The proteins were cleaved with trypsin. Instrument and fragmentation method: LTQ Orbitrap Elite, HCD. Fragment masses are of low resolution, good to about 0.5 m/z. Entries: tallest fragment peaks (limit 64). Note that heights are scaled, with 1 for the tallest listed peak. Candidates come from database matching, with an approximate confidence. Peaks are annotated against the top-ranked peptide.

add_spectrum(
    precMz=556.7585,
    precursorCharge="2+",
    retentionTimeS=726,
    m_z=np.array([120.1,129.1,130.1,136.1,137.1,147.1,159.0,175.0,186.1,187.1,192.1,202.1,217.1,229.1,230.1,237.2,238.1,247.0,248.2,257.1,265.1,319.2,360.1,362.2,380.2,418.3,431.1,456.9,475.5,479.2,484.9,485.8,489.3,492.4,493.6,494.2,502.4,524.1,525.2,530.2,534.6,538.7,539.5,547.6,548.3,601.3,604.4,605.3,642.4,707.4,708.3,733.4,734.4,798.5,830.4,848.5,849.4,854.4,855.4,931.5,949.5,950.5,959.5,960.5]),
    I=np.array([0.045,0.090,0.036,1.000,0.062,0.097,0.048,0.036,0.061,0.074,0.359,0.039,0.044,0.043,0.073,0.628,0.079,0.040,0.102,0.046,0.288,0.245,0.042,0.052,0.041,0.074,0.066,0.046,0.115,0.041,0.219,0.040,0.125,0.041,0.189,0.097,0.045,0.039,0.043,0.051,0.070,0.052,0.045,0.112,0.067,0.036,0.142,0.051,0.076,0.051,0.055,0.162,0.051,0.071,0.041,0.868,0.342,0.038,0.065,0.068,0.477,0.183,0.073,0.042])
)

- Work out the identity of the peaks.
  y1	147.1
y2	248.2
y3	319.2
y4	418.3
y5	489.3
y6	604.4
y7	733.4
y8	848.5
y9	949.5
y9++	475.5
b2	265.1
b3	380.2
y1-H2O	129.1
y2-H2O	230.1
y8-H2O	830.4
y9-H2O	931.5
b2-H2O	247.0
b3-H2O	362.2
a2	237.2
precursor-H2O++	547.6
y6 isotope	605.3
y7 isotope	734.4
y8 isotope	849.4
y9 isotope	950.5

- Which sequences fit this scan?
  #1 YTDEDAVATK - secure, 99%

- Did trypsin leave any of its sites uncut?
  It has none.

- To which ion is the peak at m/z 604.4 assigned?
  m/z 604.4 is assigned as y6, that is, the last 6 residues (DAVATK), charge 1+.

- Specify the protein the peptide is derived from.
  DUF2800 domain-containing protein (Ccel_3066, B8I926, Ruminiclostridium cellulolyticum), residues 312 to 321.

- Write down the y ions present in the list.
  y1, y2, y3, y4, y5, y6, y7, y8 and y9.